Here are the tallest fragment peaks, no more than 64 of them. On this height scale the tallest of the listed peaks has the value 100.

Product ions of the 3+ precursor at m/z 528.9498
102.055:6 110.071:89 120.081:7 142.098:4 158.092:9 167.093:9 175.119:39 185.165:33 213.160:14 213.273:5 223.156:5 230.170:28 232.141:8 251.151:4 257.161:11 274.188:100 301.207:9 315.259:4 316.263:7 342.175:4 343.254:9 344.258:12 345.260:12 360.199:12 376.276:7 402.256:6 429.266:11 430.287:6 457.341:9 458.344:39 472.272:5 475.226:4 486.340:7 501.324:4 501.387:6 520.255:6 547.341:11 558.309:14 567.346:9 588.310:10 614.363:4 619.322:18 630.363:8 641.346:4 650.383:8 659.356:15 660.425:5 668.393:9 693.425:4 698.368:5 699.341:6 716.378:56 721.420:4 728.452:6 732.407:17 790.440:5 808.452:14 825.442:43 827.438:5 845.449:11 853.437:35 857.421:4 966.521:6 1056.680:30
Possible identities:
* [TMT6plex]-AQETGHLVMDVR 99%
PTMs: a TMT 6/10/11-plex tag on the N-terminus; Molecular formula: C64[13C]4H114N19[15N]O21S; Calculated monoisotopic mass: 1583.8293 Da; Share of listed intensity explained: 63%; Backbone bonds with an ion: 10 of 11; Protein: LIM domain only protein 7 (LMO7, Q8WWI1); Measured neutral mass: 1583.828 Da
Fragment annotation: 102.055 Imm-E; 110.071 Imm-H; 158.092 y1-NH3; 175.119 y1; 185.165 internal LV-CO; 213.160 internal LV; 223.156 internal HL-CO; 230.170 tag ion; 251.151 internal HL; 257.161 y2-NH3; 274.188 y2; 301.207 b1; 429.266 b2; 520.255 y4; 558.309 b3; 619.322 y5; 641.346 b4-H2O; 659.356 b4; 698.368 b5-H2O; 716.378 b5; 732.407 y6; 825.442 a6; 853.437 b6; 966.521 b7

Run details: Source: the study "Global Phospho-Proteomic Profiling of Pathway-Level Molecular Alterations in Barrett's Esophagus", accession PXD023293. The sample under study is from Homo sapiens. Experimental condition: material: esophageal biopsy; multiplexed: Barrett's esophagus, paired adjacent normal and non-Barrett's control biopsies. Proteolytic enzyme: trypsin. Instrument = Q Exactive HF-X. Charge deconvolution was applied to those fragments whose charge was readable.